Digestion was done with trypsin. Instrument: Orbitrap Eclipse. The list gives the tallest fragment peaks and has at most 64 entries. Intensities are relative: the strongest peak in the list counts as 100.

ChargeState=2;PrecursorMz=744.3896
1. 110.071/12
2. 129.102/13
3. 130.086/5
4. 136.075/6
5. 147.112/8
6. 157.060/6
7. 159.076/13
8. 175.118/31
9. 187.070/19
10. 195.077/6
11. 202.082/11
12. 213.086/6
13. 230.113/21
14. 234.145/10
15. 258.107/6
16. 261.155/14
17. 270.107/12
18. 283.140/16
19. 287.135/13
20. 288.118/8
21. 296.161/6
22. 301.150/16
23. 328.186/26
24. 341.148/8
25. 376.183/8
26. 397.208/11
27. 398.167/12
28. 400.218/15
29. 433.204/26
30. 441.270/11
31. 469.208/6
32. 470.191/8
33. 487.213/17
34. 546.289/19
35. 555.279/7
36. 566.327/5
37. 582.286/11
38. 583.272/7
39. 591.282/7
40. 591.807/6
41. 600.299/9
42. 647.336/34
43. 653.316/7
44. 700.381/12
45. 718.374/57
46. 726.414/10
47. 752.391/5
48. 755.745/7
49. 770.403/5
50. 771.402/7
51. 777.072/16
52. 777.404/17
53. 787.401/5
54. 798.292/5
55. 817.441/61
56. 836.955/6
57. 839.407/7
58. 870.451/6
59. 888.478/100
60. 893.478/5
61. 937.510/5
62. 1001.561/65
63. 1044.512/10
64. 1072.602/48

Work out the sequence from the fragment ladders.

Precursor neutral mass is 1486.765 Da (m/z 744.3896, charge state 2+).

y ladder, starting at 19.018 for water plus a proton, read from the C-terminus:
y1 147.112: +128.094 = K
y2 261.155: +114.043 = N
y3 376.183: +115.028 = D
y4 433.204: +57.021 = G
y5 546.289: +113.085 = L/I
y6 647.336: +101.047 = T
y7 718.374: +71.038 = A
y8 817.441: +99.067 = V
y9 888.478: +71.037 = A
y10 1001.561: +113.083 = L/I
y11 1072.602: +71.041 = A
Spacing between the final y ion and MH+: 415.17 = residues left unassigned

b series, reading in from the N-terminus, initial value a proton (1.007):
b(n) 187.070: +186.063 = a gap that could be W, or A + D, or E + G
b(n) 288.118: +101.048 = T
b(n) 487.213: +199.095 = a gap that could be A + Q
b(n) 600.299: +113.086 = L/I
b(n) 770.403: +170.104 = a gap that could be A + V, or G + L/I

Between the cleavages of b 288.118 and y 1072.602, by the precursor mass: 128.06 = Q

Reading, N- to C-terminus: <186.063>TQALAVATLGDNK (unresolved stretches are given as masses). Any L could be I.

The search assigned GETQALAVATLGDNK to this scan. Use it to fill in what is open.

186.063: GE, 186.064 by calculation
Total: 1486.763 Da calculated, 1486.765 Da from the precursor.

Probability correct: 99%
Explained peaks: y1-H2O (129.102); y1-NH3 (130.086); y1 (147.112); a2 (159.076); b2 (187.070); internal TQ (230.113); y2 (261.155); b3-H2O (270.107); internal TQA-H2O (283.140); b3 (288.118); internal TQA (301.150); y3 (376.183); b4-H2O (398.167); y8-H2O 2+ (400.218); y4 (433.204); b5-H2O (469.208); b5-NH3 (470.191); b5 (487.213); y5 (546.289); b6-H2O (582.286); b6-NH3 (583.272); b6 (600.299); y6 (647.336); y7 (718.374); b8-H2O (752.391); b8 (770.403); y8 (817.441); y9 (888.478); y10 (1001.561); y11 (1072.602)